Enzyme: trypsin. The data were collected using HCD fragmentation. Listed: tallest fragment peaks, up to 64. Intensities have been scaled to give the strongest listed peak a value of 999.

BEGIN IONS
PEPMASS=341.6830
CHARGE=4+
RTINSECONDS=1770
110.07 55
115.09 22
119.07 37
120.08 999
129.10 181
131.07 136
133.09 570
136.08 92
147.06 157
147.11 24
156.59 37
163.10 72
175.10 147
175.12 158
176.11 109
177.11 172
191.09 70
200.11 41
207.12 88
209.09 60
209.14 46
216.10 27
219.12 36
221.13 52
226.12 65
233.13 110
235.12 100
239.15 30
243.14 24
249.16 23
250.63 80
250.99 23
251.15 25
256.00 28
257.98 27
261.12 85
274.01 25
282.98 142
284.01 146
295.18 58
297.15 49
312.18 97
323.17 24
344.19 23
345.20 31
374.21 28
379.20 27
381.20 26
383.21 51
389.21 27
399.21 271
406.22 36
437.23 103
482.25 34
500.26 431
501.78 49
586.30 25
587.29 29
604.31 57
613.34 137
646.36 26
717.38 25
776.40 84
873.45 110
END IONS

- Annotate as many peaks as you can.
  175.12,y1
312.18,y2
156.59,y2++
399.21,y3
200.11,y3++
500.26,y4
250.63,y4++
613.34,y5
776.40,y6
873.45,y7
437.23,y7++
406.22,y10+++
381.20,y3-H2O
482.25,y4-H2O
586.30,b10-H2O++
221.13,a2
216.10,TN internal
233.13,PY-CO internal
243.14,NK internal
261.12,PY internal
344.19,TNK internal
374.21,PYL internal
110.07,Imm-H
120.08,Imm-F
136.08,Imm-Y

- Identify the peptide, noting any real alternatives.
  FTNKPYLTSHR (very strong)

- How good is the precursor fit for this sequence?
  Using the theoretical m/z of 341.6834, one obtains an error of -1.1 ppm.

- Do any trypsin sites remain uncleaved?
  Zero.

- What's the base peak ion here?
  The m/z 120.08 peak is Imm-F, meaning the immonium ion of phenylalanine.

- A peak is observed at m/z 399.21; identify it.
  The signal at m/z 399.21 corresponds to y3, namely the last 3 residues (SHR), charge 1+.